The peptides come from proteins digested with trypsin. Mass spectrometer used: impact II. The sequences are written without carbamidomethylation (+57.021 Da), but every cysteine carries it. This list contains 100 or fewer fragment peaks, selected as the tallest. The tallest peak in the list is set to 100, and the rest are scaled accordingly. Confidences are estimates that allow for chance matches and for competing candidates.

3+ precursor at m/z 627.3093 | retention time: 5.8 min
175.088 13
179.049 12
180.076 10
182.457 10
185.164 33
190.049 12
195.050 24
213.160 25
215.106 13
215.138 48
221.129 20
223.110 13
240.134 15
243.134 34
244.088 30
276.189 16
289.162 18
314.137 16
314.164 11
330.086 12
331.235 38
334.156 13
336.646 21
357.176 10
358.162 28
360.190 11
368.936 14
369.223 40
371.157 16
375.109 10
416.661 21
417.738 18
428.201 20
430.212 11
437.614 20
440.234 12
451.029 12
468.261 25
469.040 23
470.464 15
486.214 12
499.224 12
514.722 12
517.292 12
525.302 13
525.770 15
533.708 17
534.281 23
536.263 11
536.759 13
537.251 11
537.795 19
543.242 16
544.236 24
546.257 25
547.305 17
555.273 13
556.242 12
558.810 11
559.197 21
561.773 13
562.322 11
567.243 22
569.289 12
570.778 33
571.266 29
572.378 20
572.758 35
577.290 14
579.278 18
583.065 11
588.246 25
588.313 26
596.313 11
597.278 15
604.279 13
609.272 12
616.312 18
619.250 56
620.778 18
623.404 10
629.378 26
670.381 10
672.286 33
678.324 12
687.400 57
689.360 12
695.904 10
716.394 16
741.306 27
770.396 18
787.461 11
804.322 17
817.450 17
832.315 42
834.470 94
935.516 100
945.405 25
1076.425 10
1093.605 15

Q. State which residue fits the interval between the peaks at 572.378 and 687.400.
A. The distance between the peaks is 115.022, which fits the residue mass of aspartate (D), 115.027.

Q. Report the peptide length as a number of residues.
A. A total of 17 residues.

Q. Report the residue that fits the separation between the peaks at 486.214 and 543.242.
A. The peaks are 57.028 apart, matching glycine (G) with residue mass 57.021.

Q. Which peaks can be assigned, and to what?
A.
331.235 → y3+ +ALK
572.378 → y5+ +QL
687.400 → y6+ +D
834.470 → y7+ +F
417.738 → y7++
935.516 → y8+ +T
468.261 → y8++
243.134 → b2+ +IE
358.162 → b3+ +D
486.214 → b5+ +AG
543.242 → b6+ +G
672.286 → b7+ +E
832.315 → b8+ +C
945.405 → b9+ +L
670.381 → y6-NH3+
817.450 → y7-NH3+
596.313 → y10-NH3++
215.138 → a2+
804.322 → a8+
357.176 → int(DQL)

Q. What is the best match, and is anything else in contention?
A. IEDAGGECLTFDQLALK
Confidence: almost certain

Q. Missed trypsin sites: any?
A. No, none.